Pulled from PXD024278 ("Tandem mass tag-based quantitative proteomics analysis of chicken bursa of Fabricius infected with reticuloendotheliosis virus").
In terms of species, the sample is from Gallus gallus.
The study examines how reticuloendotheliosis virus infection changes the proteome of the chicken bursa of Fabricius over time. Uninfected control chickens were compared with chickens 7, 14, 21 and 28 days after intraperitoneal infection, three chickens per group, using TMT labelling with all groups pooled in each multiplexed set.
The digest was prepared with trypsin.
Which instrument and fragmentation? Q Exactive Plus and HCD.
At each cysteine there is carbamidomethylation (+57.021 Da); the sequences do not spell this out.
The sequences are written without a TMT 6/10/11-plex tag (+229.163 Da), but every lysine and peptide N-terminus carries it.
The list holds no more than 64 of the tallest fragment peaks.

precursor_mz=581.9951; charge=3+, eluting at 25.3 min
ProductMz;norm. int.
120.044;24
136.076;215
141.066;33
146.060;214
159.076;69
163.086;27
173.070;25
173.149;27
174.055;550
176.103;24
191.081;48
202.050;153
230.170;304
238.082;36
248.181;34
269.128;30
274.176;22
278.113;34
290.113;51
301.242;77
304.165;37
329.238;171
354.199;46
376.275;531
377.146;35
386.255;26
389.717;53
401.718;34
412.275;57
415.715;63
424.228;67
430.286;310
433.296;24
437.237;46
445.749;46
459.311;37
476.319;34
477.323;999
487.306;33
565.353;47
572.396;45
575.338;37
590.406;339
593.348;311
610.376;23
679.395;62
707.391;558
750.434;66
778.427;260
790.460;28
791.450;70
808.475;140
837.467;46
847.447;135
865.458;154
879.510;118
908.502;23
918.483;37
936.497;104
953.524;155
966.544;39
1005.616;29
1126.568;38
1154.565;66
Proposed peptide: VTYNASAW[Dioxidation]LTK
Match probability: 90%
Elemental formula: C74[13C]8H128N16[15N]2O23 | Calculated monoisotopic mass: 1742.9609 Da | Precursor mass error: +1.5 ppm | Cleavages seen: 10 of 10 | Stretches of unproven order: none
Peak labels:
- 376.275: y1
- 477.323: y2
- 590.406: y3
- 808.475: y4
- 879.510: y5
- 966.544: y6
- 329.238: b1
- 430.286: b2
- 593.348: b3
- 707.391: b4
- 778.427: b5
- 865.458: b6
- 936.497: b7
- 1154.565: b8
- 459.311: y2-H2O
- 572.396: y3-H2O
- 790.460: y4-H2O
- 791.450: y4-NH3
- 412.275: b2-H2O
- 575.338: b3-H2O
- 847.447: b6-H2O
- 918.483: b7-H2O
- 301.242: a1
- 565.353: a3
- 679.395: a4
- 750.434: a5
- 837.467: a6
- 908.502: a7
- 1126.568: a8
- 141.066: internal AS-H2O
- 159.076: internal AS
- 278.113: internal YN
- 290.113: internal AW[Dioxidation]
- 377.146: internal SAW[Dioxidation]
- 136.076: imm Y
- 230.170: cleaved tag